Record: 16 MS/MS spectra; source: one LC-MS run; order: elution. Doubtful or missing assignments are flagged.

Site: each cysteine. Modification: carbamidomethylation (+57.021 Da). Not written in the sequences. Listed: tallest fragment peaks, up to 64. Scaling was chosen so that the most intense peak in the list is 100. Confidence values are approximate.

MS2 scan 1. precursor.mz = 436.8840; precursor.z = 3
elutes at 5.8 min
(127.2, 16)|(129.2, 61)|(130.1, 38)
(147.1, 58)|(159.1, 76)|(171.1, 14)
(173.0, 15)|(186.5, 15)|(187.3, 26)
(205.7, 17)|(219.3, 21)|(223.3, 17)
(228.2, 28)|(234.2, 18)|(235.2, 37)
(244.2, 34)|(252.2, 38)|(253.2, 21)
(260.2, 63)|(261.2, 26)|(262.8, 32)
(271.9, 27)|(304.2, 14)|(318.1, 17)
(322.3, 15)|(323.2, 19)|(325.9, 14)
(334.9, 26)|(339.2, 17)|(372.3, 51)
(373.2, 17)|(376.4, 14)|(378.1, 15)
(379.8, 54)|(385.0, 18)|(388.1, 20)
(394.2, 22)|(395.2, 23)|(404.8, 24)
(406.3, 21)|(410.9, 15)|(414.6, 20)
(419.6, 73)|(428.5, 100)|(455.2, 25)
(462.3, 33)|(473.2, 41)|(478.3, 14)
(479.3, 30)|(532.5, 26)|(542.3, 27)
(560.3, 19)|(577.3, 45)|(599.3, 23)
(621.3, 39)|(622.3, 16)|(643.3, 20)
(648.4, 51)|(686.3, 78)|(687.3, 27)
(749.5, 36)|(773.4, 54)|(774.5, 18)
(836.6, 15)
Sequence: RSQTSTADSDLK
Est. probability: 99%
Mass error: -1.2 ppm | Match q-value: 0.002 | Stretches of unproven order: R1-S2, S9-D10
Identified fragments:
129.2	a1 or y1-H2O
147.1	y1
244.2	b2
260.2	y2
322.3	b6-H2O²⁺
372.3	b3
373.2	b3+i
455.2	b4-H2O
462.3	y4
473.2	b4
542.3	b5-H2O
560.3	b5
577.3	y5
643.3	b6-H2O
648.4	y6
749.5	y7
836.6	y8

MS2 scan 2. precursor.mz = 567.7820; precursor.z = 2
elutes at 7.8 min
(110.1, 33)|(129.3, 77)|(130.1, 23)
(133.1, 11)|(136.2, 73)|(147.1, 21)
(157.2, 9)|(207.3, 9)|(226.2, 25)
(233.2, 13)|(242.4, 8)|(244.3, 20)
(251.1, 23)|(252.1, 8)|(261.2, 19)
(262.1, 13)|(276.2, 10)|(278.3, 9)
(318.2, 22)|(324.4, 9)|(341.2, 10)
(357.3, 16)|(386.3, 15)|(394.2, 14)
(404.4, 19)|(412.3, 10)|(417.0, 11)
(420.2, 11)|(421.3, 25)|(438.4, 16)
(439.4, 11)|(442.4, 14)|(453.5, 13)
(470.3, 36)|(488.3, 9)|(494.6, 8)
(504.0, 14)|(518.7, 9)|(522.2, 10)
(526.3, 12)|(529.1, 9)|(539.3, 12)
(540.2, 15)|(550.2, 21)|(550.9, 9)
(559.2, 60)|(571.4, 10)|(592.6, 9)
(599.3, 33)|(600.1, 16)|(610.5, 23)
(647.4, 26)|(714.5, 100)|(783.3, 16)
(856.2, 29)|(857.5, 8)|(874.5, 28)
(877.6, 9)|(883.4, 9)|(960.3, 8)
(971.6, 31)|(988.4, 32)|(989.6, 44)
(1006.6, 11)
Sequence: RTVIEDCNK
Est. probability: 99%
Mass error: -0.4 ppm | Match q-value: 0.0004 | Stretches of unproven order: R1-T2
Identified fragments:
129.3	a1
147.1	y1
244.3	y2-NH3
261.2	y2
357.3	b3
421.3	y3
470.3	b4
559.2	p-H2O²⁺
599.3	b5
600.1	b5+i
714.5	b6
857.5	b7-NH3
874.5	b7
877.6	y7
971.6	b8-NH3
988.4	b8

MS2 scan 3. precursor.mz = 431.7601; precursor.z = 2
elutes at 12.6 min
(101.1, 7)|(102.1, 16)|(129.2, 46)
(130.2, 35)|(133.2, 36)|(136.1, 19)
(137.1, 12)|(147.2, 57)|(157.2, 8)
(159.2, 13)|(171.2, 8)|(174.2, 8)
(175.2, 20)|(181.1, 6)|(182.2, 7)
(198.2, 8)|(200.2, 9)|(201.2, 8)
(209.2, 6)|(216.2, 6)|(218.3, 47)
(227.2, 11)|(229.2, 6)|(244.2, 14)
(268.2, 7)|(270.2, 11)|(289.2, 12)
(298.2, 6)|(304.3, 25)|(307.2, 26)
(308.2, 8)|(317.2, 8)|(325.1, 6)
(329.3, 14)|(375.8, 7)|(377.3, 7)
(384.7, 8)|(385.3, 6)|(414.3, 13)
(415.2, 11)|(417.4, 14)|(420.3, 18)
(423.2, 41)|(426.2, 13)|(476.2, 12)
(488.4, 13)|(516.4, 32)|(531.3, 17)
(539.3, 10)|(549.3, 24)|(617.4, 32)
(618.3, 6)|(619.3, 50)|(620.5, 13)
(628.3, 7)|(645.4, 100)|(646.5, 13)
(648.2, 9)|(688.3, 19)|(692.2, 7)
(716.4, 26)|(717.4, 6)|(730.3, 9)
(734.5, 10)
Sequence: RIFVEAK
Est. probability: 95%
Mass error: -1.8 ppm | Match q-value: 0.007 | Stretches of unproven order: R1-I2
Identified fragments:
129.2	a1
147.2	y1
200.2	y2-H2O
218.3	y2
270.2	b2
417.4	b3
423.2	p-H2O²⁺
488.4	a4
516.4	b4
645.4	b5
646.5	b5+i
716.4	b6
717.4	b6+i

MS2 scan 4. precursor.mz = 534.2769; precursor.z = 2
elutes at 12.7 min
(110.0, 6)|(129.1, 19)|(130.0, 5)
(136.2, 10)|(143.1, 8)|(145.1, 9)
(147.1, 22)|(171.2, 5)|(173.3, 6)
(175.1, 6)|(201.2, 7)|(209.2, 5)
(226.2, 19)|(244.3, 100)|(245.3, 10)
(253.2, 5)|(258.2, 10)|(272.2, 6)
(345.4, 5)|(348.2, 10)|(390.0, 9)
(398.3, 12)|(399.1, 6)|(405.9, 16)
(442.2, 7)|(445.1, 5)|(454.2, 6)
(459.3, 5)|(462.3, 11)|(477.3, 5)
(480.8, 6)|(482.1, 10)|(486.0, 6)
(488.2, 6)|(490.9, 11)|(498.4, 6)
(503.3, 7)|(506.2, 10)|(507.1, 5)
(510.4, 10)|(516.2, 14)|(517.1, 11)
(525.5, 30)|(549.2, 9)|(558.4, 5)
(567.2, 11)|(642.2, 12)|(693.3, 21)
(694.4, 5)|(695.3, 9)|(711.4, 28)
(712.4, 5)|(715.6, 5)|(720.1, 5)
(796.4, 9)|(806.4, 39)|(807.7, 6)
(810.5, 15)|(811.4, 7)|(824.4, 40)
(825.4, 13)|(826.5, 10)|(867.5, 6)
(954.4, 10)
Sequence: SGIDHNSIPK
Est. probability: 99%
Mass error: -1.4 ppm | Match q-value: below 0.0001 | Stretches of unproven order: N6-S7
Identified fragments:
110.0	H immonium
129.1	y1-H2O
145.1	b2
147.1	y1
226.2	y2-H2O
244.3	y2
258.2	b3
405.9	y7²⁺
462.3	y8²⁺
490.9	y9²⁺
510.4	b5
525.5	p-H2O²⁺
558.4	y5
693.3	b7-H2O
695.3	y6
711.4	b7
712.4	b7+i
806.4	b8-H2O
810.5	y7
811.4	y7+i
824.4	b8
825.4	b8+i

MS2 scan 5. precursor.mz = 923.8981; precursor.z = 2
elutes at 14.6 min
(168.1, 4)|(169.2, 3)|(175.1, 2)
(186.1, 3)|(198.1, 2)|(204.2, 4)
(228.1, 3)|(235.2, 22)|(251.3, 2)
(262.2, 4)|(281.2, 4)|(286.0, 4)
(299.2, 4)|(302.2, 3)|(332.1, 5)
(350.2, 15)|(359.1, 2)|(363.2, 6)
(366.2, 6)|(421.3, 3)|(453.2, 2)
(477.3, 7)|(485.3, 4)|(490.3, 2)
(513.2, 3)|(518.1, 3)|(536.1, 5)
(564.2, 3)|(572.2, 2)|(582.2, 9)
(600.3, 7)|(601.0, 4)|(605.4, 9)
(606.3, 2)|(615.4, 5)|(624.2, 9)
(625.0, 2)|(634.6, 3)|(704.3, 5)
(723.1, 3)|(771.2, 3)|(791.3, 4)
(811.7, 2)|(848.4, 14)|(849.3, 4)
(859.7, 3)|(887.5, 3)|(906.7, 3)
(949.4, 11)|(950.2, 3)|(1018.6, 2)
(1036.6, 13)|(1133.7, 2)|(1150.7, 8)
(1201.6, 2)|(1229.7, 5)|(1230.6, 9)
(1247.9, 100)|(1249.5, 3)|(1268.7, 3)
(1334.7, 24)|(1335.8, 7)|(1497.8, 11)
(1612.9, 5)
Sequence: M(+15.99)SDYSPNSTGSVQNTSR
Est. probability: 99%
Mass error: +0.9 ppm | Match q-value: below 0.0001 | Stretches of unproven order: M1-S2, G10-S11
Identified fragments:
175.1	y1
235.2	b2
262.2	y2
332.1	b3-H2O
350.2	b3
363.2	y3
477.3	y4
485.3	a4
513.2	b4
582.2	b5-H2O
600.3	b5
605.4	y5
606.3	y5+i
624.2	y12²⁺
704.3	y6
848.4	y8
849.3	y8+i
949.4	y9
1018.6	y10-H2O
1036.6	y10
1150.7	y11
1229.7	y12-H2O
1230.6	y12-NH3
1247.9	y12
1334.7	y13
1335.8	y13+i
1497.8	y14
1612.9	y15

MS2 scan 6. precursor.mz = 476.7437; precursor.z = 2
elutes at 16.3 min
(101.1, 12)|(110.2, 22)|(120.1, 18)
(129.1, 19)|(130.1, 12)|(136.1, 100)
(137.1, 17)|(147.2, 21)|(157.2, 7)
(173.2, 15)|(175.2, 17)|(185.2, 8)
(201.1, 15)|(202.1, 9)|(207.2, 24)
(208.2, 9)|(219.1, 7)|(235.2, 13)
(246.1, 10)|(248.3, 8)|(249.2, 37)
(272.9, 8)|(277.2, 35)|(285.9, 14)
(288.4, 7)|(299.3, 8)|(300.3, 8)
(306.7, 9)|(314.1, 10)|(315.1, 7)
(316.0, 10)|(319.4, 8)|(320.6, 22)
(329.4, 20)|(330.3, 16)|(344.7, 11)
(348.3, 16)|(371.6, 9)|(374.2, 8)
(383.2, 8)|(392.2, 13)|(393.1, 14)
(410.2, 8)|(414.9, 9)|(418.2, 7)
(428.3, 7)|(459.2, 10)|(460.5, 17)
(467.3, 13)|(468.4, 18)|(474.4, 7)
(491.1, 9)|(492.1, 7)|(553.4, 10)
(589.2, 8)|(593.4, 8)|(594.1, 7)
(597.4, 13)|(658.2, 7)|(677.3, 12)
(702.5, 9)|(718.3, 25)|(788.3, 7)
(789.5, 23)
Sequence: EFMADLVK
Est. probability: 90%
Runners-up: YAEDVGAVK as its M+1 isotope (confidence 5%)
Mass error: -0.7 ppm | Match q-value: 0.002 | Stretches of unproven order: E1-F2, M3-A4
Identified fragments, taking the likeliest candidate:
120.1	F immonium
129.1	y1-H2O
147.2	y1
246.1	y2
249.2	a2
277.2	b2
474.4	y4
594.1	b5
658.2	y6-H2O
788.3	b7-H2O

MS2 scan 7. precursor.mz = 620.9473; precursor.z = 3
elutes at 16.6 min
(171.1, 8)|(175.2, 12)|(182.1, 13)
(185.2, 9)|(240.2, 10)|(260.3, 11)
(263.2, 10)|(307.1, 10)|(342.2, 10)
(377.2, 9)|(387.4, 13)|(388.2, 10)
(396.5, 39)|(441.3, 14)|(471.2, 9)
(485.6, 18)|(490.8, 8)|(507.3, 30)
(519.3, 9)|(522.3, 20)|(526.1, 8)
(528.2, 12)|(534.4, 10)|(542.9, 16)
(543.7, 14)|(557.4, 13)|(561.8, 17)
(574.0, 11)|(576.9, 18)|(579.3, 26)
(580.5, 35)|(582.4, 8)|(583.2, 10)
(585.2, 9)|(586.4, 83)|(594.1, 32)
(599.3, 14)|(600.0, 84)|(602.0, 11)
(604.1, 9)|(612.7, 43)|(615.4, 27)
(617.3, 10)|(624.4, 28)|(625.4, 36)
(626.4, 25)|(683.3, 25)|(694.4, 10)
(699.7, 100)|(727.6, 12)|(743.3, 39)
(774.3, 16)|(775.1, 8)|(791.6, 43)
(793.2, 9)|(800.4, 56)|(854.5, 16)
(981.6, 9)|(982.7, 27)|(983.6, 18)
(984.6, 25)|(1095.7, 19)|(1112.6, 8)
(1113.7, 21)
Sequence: DM(+15.99)NSPTDRHPDGYLAR
Est. probability: 99%
Mass error: -1.1 ppm | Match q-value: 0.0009 | Stretches of unproven order: D1-M2, P5-T6, R8-H9, Y13-A15
Identified fragments:
171.1	y3-H2O²⁺
175.2	y1
263.2	b2
342.2	y3-NH3
377.2	b3
396.5	y7²⁺
522.3	y4
542.9	y9²⁺
579.3	y5
600.0	y10²⁺
694.4	y6
699.7	y12²⁺
743.3	y13²⁺
774.3	y7-NH3
775.1	y7-NH3+i
791.6	y7
800.4	y14²⁺

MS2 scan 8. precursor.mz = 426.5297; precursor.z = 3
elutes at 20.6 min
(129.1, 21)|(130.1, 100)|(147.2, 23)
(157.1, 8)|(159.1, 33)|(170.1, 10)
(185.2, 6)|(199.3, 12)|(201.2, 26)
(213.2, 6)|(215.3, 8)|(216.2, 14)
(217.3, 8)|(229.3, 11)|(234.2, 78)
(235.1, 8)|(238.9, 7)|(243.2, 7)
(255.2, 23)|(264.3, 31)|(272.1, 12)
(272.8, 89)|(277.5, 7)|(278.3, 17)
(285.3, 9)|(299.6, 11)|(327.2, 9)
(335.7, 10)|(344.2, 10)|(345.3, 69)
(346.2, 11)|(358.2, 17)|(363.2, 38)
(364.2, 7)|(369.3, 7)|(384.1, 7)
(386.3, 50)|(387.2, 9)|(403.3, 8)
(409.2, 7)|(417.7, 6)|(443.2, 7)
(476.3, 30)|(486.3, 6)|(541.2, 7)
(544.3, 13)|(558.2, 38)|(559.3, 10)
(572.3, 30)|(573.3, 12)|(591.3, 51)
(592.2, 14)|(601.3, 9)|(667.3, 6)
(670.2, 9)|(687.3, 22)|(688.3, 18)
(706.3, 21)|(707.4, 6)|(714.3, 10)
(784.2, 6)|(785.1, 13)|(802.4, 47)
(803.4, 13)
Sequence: DRNWDDIESK
Est. probability: 99%
Mass error: -0.9 ppm | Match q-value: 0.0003 | Stretches of unproven order: D1-R2
Identified fragments:
129.1	y1-H2O
130.1	y1-NH3
147.2	y1
159.1	W immonium
216.2	y2-H2O
234.2	y2
238.9	y4²⁺
272.1	b2
344.2	b5²⁺
358.2	a3
363.2	y3
364.2	y3+i
386.3	b3
387.2	b3+i
476.3	y4
544.3	a4
572.3	b4
573.3	b4+i
591.3	y5
592.2	y5+i
687.3	b5
706.3	y6
707.4	y6+i
784.2	b6-H2O
802.4	b6
803.4	b6+i

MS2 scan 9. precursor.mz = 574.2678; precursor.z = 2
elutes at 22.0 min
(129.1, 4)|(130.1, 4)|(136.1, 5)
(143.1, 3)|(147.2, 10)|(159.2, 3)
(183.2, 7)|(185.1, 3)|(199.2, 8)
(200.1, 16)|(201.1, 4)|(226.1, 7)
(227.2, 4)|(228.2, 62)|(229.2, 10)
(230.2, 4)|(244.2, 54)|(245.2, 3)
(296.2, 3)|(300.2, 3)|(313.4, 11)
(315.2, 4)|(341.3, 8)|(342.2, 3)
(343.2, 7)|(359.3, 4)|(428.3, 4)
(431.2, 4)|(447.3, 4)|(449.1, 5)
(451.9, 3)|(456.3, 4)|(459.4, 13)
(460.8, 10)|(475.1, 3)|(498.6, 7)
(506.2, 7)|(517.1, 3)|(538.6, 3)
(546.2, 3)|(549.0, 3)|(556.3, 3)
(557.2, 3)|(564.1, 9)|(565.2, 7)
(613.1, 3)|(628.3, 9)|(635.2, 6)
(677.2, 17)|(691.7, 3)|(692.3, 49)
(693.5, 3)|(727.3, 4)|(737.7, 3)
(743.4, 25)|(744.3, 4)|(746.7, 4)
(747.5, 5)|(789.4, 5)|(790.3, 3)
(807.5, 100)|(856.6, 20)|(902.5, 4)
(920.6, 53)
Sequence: GGILDGEM(+15.99)DPK
Est. probability: 99%
Mass error: -1.4 ppm | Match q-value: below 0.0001 | Stretches of unproven order: G1-I3
Identified fragments:
129.1	y1-H2O
147.2	y1
200.1	a3
226.1	y2-H2O
228.2	b3
244.2	y2
313.4	a4
341.3	b4
359.3	y3
456.3	b5
460.8	y8²⁺
506.2	y4
635.2	y5
692.3	y6
693.5	y6+i
807.5	y7
902.5	y8-H2O
920.6	y8

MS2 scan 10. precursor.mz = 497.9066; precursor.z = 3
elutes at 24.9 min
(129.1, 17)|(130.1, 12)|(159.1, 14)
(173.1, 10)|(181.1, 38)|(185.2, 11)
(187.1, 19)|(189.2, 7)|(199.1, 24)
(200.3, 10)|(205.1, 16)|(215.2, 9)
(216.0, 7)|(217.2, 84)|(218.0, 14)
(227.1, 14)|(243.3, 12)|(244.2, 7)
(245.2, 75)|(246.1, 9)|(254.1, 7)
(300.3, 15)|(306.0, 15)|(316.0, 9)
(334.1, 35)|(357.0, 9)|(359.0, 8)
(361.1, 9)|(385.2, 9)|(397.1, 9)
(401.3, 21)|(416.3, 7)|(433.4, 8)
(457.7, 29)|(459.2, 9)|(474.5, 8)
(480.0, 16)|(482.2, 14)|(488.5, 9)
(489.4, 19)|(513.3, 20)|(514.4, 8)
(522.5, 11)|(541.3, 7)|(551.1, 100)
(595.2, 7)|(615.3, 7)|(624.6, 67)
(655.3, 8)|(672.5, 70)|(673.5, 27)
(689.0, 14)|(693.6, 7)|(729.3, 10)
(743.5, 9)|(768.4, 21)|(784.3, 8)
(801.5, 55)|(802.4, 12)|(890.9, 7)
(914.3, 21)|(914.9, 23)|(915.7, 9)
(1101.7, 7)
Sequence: DEFGELEGTRPNK
Est. probability: 99%
Mass error: -1.4 ppm | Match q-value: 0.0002 | Stretches of unproven order: G8-K13
Identified fragments:
129.1	y1-H2O
217.2	a2
227.1	b2-H2O
243.3	y2-H2O
245.2	b2
401.3	y7²⁺
457.7	y8²⁺
522.5	y9²⁺
551.1	y10²⁺
624.6	y11²⁺
672.5	y6
689.0	y12²⁺
801.5	y7
802.4	y7+i

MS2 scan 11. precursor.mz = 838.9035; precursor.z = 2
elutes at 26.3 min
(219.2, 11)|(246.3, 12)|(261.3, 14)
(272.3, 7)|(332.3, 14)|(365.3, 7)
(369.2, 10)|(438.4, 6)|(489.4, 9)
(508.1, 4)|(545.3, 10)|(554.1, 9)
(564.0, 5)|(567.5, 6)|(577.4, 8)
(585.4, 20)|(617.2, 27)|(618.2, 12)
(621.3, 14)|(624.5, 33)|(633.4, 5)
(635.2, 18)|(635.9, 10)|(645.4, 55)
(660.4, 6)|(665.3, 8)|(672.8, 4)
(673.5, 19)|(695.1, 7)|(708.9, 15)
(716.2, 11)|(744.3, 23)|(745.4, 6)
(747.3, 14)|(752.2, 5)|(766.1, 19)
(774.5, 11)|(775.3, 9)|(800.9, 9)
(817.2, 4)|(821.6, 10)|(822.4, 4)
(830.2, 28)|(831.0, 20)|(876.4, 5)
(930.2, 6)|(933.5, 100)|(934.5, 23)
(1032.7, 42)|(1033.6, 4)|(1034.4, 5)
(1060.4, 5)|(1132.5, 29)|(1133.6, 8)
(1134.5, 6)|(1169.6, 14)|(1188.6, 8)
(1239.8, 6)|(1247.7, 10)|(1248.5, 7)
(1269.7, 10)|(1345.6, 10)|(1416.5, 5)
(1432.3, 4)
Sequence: RDFSAPTLEDHFNK
Est. probability: 99%
Mass error: -1.8 ppm | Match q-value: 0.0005 | Stretches of unproven order: R1-D2, F3-A5, P6-E9
Identified fragments:
261.3	y2
272.3	b2
545.3	y4
577.4	b5
660.4	y5
708.9	b12²⁺
766.1	b13²⁺
830.2	p-H2O²⁺
1132.5	b10
1133.6	b10+i
1269.7	b11
1416.5	b12

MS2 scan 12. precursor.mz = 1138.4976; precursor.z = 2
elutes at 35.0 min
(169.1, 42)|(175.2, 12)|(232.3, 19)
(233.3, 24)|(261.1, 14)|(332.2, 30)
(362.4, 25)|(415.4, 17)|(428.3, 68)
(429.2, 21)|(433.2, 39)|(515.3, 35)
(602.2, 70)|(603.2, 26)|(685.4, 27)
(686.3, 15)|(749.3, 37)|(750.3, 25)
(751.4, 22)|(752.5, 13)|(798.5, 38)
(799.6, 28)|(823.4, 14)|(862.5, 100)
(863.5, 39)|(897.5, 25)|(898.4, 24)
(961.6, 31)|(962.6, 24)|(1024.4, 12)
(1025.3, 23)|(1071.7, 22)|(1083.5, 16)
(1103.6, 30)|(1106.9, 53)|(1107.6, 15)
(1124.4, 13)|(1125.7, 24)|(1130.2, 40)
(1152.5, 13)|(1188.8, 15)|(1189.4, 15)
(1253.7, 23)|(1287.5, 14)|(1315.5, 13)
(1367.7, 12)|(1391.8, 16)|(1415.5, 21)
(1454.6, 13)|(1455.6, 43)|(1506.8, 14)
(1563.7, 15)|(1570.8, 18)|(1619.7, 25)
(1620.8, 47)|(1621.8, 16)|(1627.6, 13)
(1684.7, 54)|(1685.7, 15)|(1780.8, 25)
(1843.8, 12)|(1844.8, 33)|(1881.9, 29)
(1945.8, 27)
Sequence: APYTCGGDSDQYVLM(+15.99)SSPVGR
Est. probability: 99%
Mass error: -3.5 ppm | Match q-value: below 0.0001 | Stretches of unproven order: A1-P2, C5-D8
Identified fragments:
169.1	b2
175.2	y1
232.3	y2
332.2	b3
415.4	b4-H2O
428.3	y4
429.2	y4+i
433.2	b4
515.3	y5
602.2	y6
603.2	y6+i
749.3	y7
862.5	y8
863.5	y8+i
961.6	y9
1024.4	b10
1107.6	y10-NH3
1124.4	a11 or y10
1152.5	b11
1287.5	a12
1315.5	b12
1367.7	y12
1454.6	y13
1843.8	y17
1945.8	b18

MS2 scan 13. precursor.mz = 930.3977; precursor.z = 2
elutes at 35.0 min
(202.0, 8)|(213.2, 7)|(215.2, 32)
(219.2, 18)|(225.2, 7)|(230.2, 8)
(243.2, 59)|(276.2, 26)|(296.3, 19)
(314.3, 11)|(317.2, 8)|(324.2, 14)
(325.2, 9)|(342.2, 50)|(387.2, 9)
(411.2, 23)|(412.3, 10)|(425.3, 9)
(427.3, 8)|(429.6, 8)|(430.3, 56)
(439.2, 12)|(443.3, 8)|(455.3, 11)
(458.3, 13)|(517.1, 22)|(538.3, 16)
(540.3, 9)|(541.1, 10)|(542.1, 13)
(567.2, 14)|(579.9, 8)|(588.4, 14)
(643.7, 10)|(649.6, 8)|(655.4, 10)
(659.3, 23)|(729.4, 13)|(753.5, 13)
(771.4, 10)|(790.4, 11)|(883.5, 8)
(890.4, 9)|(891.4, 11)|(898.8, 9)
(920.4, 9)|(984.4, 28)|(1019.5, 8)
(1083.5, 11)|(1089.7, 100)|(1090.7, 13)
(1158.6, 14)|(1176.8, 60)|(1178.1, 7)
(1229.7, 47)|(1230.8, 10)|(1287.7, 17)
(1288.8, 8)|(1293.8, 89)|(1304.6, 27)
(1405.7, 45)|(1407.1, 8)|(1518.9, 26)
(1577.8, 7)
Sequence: AM(+15.99)GYQPLVTMDDAM(+15.99)ER
Est. probability: 45%
Runners-up: AM(+15.99)GYQPLVTM(+15.99)DDAMER (confidence 40%)
Identified fragments, taking the likeliest candidate:
219.2	b2
276.2	b3
411.2	a4
439.2	b4
567.2	b5
883.5	y7
984.4	y8
1083.5	y9
1293.8	y11

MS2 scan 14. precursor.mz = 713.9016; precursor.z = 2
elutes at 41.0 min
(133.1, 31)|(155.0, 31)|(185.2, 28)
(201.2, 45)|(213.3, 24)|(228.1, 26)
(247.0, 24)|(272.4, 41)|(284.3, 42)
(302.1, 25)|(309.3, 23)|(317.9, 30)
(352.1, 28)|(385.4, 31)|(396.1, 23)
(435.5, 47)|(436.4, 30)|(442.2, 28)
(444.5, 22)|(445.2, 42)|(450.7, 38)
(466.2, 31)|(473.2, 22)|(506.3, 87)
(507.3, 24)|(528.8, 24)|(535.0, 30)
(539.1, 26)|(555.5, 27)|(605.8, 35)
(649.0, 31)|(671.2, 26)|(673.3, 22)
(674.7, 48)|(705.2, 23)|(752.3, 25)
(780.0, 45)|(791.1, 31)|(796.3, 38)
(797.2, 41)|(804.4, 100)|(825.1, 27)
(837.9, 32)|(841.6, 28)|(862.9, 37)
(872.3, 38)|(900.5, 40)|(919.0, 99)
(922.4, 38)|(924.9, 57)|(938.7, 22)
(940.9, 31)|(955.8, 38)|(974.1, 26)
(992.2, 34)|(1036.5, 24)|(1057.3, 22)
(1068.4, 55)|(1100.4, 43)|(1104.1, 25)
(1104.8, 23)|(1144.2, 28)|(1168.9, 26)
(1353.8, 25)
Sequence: SASLGSQQLLGLPR
Est. probability: 99%
Mass error: -3.7 ppm | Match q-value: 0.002 | Stretches of unproven order: S1-L4, S6-Q7, Q8-L9, G11-R14
Identified fragments:
228.1	b3-H2O
442.2	y4
506.3	y9²⁺
535.0	y10²⁺
796.3	y7
872.3	b9
1068.4	y10

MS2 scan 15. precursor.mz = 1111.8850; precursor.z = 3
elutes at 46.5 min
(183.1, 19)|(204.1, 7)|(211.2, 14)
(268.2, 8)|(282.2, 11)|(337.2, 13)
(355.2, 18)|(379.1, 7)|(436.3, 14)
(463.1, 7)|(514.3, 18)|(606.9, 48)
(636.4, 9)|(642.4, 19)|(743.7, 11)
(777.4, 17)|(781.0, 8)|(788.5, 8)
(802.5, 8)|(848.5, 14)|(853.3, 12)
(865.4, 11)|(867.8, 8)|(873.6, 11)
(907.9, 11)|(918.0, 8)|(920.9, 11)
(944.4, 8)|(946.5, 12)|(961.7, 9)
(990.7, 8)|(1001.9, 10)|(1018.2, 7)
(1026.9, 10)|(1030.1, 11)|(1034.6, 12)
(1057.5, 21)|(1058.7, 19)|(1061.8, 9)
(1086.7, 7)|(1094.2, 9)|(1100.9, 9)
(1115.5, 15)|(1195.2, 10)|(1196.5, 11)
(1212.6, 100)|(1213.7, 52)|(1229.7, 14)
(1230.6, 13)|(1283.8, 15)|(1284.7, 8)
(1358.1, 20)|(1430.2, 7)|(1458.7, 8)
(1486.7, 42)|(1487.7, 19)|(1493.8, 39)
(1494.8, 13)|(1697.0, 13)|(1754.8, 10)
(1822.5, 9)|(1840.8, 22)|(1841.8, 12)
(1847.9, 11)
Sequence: RLEDSSQQLGDQEPLGSPLAPGPLAQSVDSNK
Est. probability: 90%
Mass error: -4.6 ppm | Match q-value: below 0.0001 | Stretches of unproven order: R1-D4, S5-Q8, G10-D11, Q12-E13, P14-L15, G16-S17, P18-L19, G22-P23, Q26-V28, D29-K32
Identified fragments:
463.1	y4
514.3	b4
606.9	y12²⁺
642.4	y13²⁺
777.4	y7
788.5	a7
848.5	y8
920.9	b17²⁺
944.4	b8
961.7	y9
1057.5	b9
1061.8	b20²⁺
1086.7	a10
1115.5	y11
1212.6	y12
1213.7	y12+i
1229.7	b11
1230.6	b11+i
1283.8	y13
1284.7	y13+i
1458.7	a13
1486.7	b13
1487.7	b13+i
1493.8	y15
1494.8	y15+i
1697.0	b15
1840.8	b17
1841.8	b17+i
1847.9	y19

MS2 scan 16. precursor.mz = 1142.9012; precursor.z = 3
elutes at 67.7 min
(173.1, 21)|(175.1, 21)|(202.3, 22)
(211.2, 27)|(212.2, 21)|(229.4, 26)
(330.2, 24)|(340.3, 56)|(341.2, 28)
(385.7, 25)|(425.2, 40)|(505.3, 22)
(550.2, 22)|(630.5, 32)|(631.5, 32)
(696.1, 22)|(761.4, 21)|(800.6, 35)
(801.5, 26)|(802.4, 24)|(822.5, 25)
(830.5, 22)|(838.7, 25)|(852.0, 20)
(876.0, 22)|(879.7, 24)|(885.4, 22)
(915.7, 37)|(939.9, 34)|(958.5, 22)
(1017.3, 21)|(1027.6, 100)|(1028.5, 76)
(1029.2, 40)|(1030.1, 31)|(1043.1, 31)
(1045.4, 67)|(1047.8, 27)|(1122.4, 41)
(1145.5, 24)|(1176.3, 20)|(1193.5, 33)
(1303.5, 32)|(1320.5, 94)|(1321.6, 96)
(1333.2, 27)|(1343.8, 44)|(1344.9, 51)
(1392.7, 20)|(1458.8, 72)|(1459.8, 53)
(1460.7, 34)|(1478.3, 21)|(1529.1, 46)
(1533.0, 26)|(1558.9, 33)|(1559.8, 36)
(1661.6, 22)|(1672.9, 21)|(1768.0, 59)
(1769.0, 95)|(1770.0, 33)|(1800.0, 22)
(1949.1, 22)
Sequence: KNEENEDSVFQPNQPLVDSIDLDAVSALLAR
Est. probability: 90%
Mass error: -3.9 ppm | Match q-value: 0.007 | Stretches of unproven order: K1-V9, F10-Q11, P12-Q14, P15-V17, S19-L22, A24-V25, S26-A27, L28-A30
Identified fragments:
175.1	y1
630.5	y6
800.6	y8
830.5	b14²⁺
876.0	y17-NH3²⁺ or y17-H2O²⁺
915.7	y9
1045.4	b9
1303.5	b11-NH3
1320.5	b11
1321.6	b11+i
1333.2	y25-H2O²⁺
1343.8	y13
1458.8	y14
1459.8	y14+i
1478.3	b27²⁺
1768.0	y17

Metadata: The study's record names Homo sapiens and Human coronavirus OC43. Recorded for this sample: strain: HEK293; material: cells. enzyme=trypsin. Instrument and fragmentation method: Orbitrap Fusion Lumos, HCD. Fragment m/z values are accurate only to about 0.5.